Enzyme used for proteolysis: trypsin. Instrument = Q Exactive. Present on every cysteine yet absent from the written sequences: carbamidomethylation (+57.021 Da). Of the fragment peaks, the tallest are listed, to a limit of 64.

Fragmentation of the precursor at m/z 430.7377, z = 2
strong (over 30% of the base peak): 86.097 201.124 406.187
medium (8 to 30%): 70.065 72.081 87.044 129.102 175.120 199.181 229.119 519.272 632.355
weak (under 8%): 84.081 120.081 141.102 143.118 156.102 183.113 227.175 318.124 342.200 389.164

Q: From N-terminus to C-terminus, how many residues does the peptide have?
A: The peptide has 7 residues.

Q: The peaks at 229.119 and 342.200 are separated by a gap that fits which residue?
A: The spacing comes out at 113.081. That corresponds to leucine or isoleucine (L/I), residue mass 113.084.

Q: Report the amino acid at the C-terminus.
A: R, that is, arginine.

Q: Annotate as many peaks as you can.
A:
175.120 y1 +R
406.187 y3 +AC
519.272 y4 +I
632.355 y5 +L
229.119 b2 +DI
342.200 b3 +L
318.124 y2-NH3
389.164 y3-NH3
201.124 a2
199.181 internal-IL-CO
227.175 internal-IL
86.097 immonium L/I

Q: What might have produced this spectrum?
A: DILIACR
Assignment confidence: high
Other candidates: none found